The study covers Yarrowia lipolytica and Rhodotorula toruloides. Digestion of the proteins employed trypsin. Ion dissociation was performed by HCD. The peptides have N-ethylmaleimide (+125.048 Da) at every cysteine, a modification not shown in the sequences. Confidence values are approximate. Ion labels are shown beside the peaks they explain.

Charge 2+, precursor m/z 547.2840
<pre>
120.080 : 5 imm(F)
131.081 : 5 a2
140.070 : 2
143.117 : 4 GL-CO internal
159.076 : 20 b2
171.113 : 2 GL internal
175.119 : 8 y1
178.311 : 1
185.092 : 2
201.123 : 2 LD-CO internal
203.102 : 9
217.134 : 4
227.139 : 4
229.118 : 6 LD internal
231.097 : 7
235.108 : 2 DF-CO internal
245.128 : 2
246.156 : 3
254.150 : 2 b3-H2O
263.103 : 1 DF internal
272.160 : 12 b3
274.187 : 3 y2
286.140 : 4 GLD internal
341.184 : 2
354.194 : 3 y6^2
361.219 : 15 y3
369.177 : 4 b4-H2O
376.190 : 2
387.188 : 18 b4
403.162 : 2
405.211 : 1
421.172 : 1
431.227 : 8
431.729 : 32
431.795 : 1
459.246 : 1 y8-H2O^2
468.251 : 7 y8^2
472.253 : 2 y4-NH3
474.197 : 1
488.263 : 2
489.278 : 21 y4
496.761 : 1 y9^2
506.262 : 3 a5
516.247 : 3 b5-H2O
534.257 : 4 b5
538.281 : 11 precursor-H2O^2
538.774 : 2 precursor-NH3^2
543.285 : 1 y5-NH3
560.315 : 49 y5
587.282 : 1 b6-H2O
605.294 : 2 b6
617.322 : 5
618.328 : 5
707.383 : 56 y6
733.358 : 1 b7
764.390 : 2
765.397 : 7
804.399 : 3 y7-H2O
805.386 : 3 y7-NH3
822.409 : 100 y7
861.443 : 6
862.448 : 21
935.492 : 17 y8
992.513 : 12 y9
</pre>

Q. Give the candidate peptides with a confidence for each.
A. TGLDFAQSVR (prob. 0.99)

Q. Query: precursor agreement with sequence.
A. The calculated value is m/z 547.2855, and the resulting error is -2.7 ppm.

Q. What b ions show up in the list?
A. b2, b3, b4, b5, b6 and b7.

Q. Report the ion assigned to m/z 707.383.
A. m/z 707.383 represents y6, namely the last 6 residues (FAQSVR), charge 1+.

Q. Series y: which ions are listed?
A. y1, y2, y3, y4, y5, y6, y7, y8 and y9.